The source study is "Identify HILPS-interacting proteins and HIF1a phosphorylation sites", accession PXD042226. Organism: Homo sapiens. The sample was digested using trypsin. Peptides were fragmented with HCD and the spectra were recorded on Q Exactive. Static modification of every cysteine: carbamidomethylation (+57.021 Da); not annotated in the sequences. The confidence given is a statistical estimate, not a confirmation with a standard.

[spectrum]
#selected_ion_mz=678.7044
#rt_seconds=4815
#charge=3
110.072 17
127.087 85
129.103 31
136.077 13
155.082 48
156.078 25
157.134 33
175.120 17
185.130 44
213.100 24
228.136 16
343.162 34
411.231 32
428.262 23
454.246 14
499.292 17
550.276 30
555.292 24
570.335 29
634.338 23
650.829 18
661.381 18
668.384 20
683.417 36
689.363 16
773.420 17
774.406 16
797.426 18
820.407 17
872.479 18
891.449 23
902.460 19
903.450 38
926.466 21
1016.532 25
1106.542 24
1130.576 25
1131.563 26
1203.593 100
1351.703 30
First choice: IAAGEKIPLSQEEITLQGH [99%]
Mass error: +5.9 ppm | Intensity explained: 30% | Bonds covered: 10 of 18 | Source protein: Methylcrotonoyl-CoA carboxylase subunit alpha, mitochondrial (MCCC1, Q96RQ3) | Protein positions: 362-380 | Cleavage: one end was not made by the enzyme
Fragment matches: 110.072 H immonium; 156.078 y1; 157.134 a2; 185.130 b2; 213.100 y2; 454.246 y4; 555.292 y5; 570.335 b6; 668.384 y6; 683.417 b7; 797.426 y7; 926.466 y8; 1351.703 y12